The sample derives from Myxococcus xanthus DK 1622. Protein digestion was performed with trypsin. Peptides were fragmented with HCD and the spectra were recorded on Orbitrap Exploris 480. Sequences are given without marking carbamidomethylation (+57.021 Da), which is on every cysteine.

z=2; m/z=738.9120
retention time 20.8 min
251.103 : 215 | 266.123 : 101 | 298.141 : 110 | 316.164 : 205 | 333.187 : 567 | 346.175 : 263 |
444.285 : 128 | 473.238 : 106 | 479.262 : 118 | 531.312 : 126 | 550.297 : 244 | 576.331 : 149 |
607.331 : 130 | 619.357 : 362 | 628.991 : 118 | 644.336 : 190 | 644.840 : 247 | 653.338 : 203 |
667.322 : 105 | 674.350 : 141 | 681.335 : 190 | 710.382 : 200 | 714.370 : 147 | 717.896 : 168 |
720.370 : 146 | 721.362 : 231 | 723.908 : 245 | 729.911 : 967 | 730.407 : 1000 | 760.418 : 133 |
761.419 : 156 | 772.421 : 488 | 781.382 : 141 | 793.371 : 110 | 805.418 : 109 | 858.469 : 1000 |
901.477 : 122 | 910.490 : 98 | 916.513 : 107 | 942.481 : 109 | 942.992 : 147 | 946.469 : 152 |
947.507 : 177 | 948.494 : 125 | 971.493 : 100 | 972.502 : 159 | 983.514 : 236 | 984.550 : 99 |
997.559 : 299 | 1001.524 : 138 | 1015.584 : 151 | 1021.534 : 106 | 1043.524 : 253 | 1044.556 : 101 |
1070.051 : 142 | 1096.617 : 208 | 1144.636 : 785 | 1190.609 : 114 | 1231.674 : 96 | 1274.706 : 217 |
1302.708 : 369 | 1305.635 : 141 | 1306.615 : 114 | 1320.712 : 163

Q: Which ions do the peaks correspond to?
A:
  333.19 y3 +SAR
  761.42 y7
  858.47 y8 +P
  251.10 b2 +YS
  619.36 b5 +IVR
  916.51 b8 +PSI
  1015.58 b9 +V
  1144.64 b10 +E
  1231.67 b11 +S
  1302.71 b12 +A
  316.16 y3-NH3
  1096.62 y10-NH3
  346.18 b3-H2O
  607.33 b11-H2O++
  1274.71 a12
  729.91 p-H2O++
  730.41 p-NH3++

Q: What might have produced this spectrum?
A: YSIVRPSIVESAR, probability 99%

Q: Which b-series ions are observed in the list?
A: b2, b5, b8, b9, b10, b11 and b12.

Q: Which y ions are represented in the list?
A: y3, y7 and y8.

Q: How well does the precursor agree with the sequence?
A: -0.1 ppm, based on a calculated m/z of 738.9121.